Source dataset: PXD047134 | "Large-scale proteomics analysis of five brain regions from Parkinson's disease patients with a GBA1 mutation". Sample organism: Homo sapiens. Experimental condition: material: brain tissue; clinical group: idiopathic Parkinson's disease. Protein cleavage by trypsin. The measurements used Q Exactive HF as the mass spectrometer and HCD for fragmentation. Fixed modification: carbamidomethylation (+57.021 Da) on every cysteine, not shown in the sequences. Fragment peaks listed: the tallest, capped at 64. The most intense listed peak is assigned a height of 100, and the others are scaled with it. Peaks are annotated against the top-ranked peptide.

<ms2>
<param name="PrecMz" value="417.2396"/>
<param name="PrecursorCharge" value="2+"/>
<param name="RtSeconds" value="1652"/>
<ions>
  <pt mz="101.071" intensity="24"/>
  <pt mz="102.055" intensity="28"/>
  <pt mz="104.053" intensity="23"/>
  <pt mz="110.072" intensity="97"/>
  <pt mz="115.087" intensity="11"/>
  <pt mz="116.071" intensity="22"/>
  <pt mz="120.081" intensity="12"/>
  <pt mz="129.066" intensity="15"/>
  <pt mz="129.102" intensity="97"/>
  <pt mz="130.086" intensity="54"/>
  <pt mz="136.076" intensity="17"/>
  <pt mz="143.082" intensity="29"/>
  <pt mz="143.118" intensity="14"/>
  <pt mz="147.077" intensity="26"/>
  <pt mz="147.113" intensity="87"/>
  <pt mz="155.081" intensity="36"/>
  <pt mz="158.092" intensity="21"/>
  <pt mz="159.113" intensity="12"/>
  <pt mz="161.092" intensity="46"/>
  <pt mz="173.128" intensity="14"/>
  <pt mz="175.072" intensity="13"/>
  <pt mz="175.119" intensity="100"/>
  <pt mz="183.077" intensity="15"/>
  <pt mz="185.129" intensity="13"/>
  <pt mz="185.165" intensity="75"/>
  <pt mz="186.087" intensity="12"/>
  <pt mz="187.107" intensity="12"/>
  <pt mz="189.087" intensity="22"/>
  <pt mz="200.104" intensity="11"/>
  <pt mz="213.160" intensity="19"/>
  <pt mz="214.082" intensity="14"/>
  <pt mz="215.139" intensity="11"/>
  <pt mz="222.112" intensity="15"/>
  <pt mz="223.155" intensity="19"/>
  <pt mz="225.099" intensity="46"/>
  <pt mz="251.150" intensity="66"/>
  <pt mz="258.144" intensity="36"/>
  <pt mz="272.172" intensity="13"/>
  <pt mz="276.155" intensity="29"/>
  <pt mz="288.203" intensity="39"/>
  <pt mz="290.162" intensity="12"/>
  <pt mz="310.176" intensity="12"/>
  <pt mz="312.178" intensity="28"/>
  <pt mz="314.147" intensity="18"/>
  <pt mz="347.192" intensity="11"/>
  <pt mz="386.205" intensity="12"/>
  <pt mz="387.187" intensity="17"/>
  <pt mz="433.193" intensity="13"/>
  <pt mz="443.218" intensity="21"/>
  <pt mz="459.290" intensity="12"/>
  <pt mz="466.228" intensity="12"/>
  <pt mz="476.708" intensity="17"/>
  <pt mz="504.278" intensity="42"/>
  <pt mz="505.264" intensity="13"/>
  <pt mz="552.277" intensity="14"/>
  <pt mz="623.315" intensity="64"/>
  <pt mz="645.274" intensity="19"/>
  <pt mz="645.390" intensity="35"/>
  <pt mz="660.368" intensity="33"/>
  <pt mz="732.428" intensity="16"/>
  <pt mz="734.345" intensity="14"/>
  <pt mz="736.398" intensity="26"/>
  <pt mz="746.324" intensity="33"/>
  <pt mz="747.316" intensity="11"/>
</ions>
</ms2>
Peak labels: 101.071 [Q immonium]; 129.102 [y1-H2O]; 130.086 [y1-NH3]; 147.113 [y1]; 161.092 [a2]; 189.087 [b2]; 459.290 [y4]; 645.390 [y6]; 732.428 [y7]
Likeliest peptide: TSSVQALK [99%]
Mods: none; Elemental formula: C35H64N10O13; Mass error: -0.9 ppm; Matched intensity: 22%; Bond coverage: 4 of 7; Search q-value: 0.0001; Source protein: Dystonin (DST, Q03001); Position in protein: 6868-6875; Neutral mass: 832.465 Da